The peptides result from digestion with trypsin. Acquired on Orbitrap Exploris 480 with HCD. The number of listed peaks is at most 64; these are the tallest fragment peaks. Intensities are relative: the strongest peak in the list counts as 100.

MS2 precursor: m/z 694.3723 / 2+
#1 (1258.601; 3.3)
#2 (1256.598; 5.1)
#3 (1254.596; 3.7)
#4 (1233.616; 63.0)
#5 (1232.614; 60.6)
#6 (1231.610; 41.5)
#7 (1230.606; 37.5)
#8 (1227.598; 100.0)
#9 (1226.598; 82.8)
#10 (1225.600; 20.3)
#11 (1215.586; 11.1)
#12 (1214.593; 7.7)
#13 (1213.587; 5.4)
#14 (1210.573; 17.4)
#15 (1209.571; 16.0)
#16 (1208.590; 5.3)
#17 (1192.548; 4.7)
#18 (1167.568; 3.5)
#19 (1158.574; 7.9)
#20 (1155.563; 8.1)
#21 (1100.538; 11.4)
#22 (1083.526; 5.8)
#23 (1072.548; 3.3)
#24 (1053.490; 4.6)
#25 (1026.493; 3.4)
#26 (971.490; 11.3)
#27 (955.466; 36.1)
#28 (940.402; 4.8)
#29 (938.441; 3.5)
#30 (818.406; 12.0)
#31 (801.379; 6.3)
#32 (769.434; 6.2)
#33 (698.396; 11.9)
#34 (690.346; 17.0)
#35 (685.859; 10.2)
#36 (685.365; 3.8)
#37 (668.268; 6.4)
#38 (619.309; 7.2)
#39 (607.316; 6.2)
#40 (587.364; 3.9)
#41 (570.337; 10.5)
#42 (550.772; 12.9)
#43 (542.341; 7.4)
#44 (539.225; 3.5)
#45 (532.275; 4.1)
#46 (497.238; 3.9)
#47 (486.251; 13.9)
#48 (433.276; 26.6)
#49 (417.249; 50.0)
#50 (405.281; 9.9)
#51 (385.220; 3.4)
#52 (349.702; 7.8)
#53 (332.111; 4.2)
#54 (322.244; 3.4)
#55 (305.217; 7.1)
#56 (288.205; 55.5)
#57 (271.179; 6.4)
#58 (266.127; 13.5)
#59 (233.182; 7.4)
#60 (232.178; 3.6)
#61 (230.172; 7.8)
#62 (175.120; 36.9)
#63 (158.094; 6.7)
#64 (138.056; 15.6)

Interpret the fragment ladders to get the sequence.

A precursor at m/z 694.3723 with charge 2+ means a neutral mass of 1386.730 Da.

y series, C-terminal residue first, counted from water plus a proton (19.018):
y1 175.120: +156.102 = R
y2 288.205: +113.085 = L/I
y3 417.249: +129.044 = E
y4 532.275: +115.026 = D
y5 619.309: +87.034 = S
y6 690.346: +71.037 = A
y7 818.406: +128.060 = Q
y8 955.466: +137.060 = H
Between the last y ion and the whole peptide (MH+): 432.27 = Q with the terminal +304.21

b ions read from the N-terminal end; the starting point is a proton (1.007):
b1 433.276: +432.269 = Q with the terminal +304.21
b2 570.337: +137.061 = H
b3 698.396: +128.059 = Q
b4 769.434: +71.038 = A
b6 971.490: +202.056 = tentatively D + S, order unknown
b7 1100.538: +129.048 = E
Last b ion to whole peptide (MH+, less water): 269.19 = tentatively L/I + R, order unknown

This spectrum was matched to [+304.2071]-QHQASDEIR, which has a computed mass of 1386.718 Da. Note that the steps do not separate L from I.

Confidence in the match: confident, 99%
Peak annotations: y1 +R 175.12; y2 +I 288.21; y3 +E 417.25; y4 +D 532.28; y5 +S 619.31; y6 +A 690.35; y7 +Q 818.41; y8 +H 955.47; b1 +[+304.2071]-Q 433.28; b2 +H 570.34; b3 +Q 698.40; b4 +A 769.43; b4²⁺ 385.22; b6 +SD 971.49; b6²⁺ 486.25; b7 +E 1100.54; b7²⁺ 550.77; b8²⁺ +I 607.32; y1-NH3 158.09; y2-NH3 271.18; y7-NH3 801.38; y8-NH3 938.44; a1 405.28; a2 542.34; a7 1072.55; precursor-H2O²⁺ 685.37; precursor-NH3²⁺ 685.86; internal SDE 332.11; intact tag 305.22